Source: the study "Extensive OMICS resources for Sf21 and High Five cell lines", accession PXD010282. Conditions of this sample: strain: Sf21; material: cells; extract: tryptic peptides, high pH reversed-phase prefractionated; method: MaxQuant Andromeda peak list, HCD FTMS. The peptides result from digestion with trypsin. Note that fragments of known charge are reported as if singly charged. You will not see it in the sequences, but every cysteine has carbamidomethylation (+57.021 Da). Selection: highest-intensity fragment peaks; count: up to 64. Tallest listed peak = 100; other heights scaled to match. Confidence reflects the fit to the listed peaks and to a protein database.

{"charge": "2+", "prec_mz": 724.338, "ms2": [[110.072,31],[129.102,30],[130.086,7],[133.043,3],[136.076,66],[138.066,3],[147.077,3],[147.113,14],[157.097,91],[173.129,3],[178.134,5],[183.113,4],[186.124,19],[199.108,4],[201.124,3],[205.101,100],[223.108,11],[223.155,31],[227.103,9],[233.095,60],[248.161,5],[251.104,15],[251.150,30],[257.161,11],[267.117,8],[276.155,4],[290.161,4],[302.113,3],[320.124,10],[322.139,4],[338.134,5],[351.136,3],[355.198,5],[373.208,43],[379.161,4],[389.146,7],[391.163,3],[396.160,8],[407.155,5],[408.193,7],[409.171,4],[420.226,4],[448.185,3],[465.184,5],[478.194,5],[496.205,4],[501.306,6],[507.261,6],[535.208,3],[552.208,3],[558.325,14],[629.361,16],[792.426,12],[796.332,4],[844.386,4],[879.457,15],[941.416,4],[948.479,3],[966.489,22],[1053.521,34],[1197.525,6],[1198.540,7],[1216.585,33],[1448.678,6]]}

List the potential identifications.
1. HLSGGTVCEVCTK: near certain

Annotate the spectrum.
147.113 [y1 +K] | 248.161 [y2 +T] | 408.193 [y3 +C] | 507.261 [y4 +V] | 796.332 [y6 +CE] | 1197.525 [y11] | 251.150 [b2 +HL] | 941.416 [b9] | 129.102 [y1-H2O] | 130.086 [y1-NH3] | 391.163 [y3-NH3] | 223.155 [a2] | 110.072 [immonium H] | 133.043 [immonium C(cam)]

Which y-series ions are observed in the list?
y1, y2, y3, y4, y6 and y11.